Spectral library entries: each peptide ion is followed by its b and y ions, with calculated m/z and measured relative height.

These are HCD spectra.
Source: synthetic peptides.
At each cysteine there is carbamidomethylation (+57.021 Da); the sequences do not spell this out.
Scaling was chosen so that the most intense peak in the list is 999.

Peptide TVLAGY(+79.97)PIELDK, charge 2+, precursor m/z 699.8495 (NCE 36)
147.113	160	y1
201.123	999	b2
262.140	150	y2
314.207	210	b3
357.705	40	y6(2+)
375.224	200	y3
385.245	40	b4
479.220	10	y7(2+)
504.266	370	y4
507.731	60	y8(2+)
543.249	80	y9(2+)
617.350	60	y5
714.403	909	y6
957.433	110	y7
1014.454	390	y8
1085.491	340	y9
1198.576	160	y10

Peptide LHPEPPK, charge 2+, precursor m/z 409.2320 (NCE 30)
147.113	40	y1
244.166	80	y2
251.150	629	b2
284.160	10	y5(2+)
341.218	999	y3
352.690	120	y6(2+)
470.261	20	y4
477.246	40	b4
567.314	370	y5
574.298	20	b5

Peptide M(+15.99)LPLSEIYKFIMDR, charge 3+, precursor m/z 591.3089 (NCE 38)
175.119	739	y1
261.127	190	b2
290.146	80	y2
358.180	10	b3
405.221	60	y6(2+)
421.186	230	y3
486.752	50	y7(2+)
534.270	370	y4
543.294	60	y8(2+)
607.816	50	y9(2+)
651.332	290	y10(2+)
681.339	999	y5
707.874	150	y11(2+)
756.400	260	y12(2+)
809.434	549	y6
972.497	879	y7
1085.581	340	y8
1214.624	150	y9
1301.656	529	y10
1414.740	110	y11

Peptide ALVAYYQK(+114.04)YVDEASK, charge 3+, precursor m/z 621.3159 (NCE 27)
147.113	90	y1
185.128	799	b2
234.145	110	y2
284.197	270	b3
305.182	120	y3
355.234	70	b4
406.195	40	y7(2+)
434.225	160	y4
518.297	40	b5
527.264	90	y8(2+)
549.251	360	y5
591.293	150	y9(2+)
648.320	300	y6
672.825	549	y10(2+)
754.357	749	y11(2+)
789.875	999	y12(2+)
809.419	60	b7
811.383	609	y7
839.410	939	y13(2+)
895.952	40	y14(2+)
1053.521	320	y8
1181.580	210	y9
1344.643	120	y10

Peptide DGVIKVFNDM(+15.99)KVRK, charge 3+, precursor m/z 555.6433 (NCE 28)
147.113	49	y1
173.056	122	b2
265.692	37	y4(2+)
272.124	756	b3
303.214	73	y2
339.210	756	y5(2+)
385.208	122	b4
396.723	85	y6(2+)
402.282	134	y3
453.745	61	y7(2+)
494.759	24	b9(2+)
527.279	231	y8(2+)
530.377	134	y4
576.813	646	y9(2+)
612.372	98	b6
640.861	938	y10(2+)
677.413	37	y5
681.858	24	b12(2+)
697.403	999	y11(2+)
746.937	73	y12(2+)
759.440	37	b7
759.909	24	b13(2+)
792.440	37	y6
873.483	37	b8
988.510	146	b9
1053.551	24	y8
1135.545	12	b10
1152.619	12	y9

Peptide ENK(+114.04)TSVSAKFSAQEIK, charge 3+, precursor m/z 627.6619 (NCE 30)
147.113	340	y1
244.093	50	b2
260.197	390	y2
389.239	60	y3
411.721	50	y7(2+)
475.769	200	y8(2+)
486.231	120	b3
511.287	90	y9(2+)
517.298	60	y4
554.803	420	y10(2+)
588.335	150	y5
604.338	150	y11(2+)
647.854	539	y12(2+)
675.367	559	y6
682.844	40	b12(2+)
698.378	999	y13(2+)
746.873	30	b13(2+)
773.379	30	b6
811.394	50	b14(2+)
819.446	350	y14(2+)
822.436	839	y7
876.468	90	y15(2+)
931.448	40	b8
950.531	190	y8
1021.568	70	y9
1108.600	130	y10
1294.700	40	y12

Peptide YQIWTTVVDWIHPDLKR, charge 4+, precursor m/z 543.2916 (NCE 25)
175.119	30	y1
292.129	80	b2
314.692	20	y5(2+)
383.222	70	y6(2+)
393.880	20	y9(3+)
405.213	60	b3
426.903	80	y10(3+)
439.764	40	y7(2+)
459.926	30	y11(3+)
532.804	170	y8(2+)
590.317	579	y9(2+)
628.378	140	y5
639.851	999	y10(2+)
689.385	300	y11(2+)
692.340	30	b5
739.909	130	y12(2+)
765.437	80	y6
790.433	60	y13(2+)
793.388	70	b6
892.456	40	b7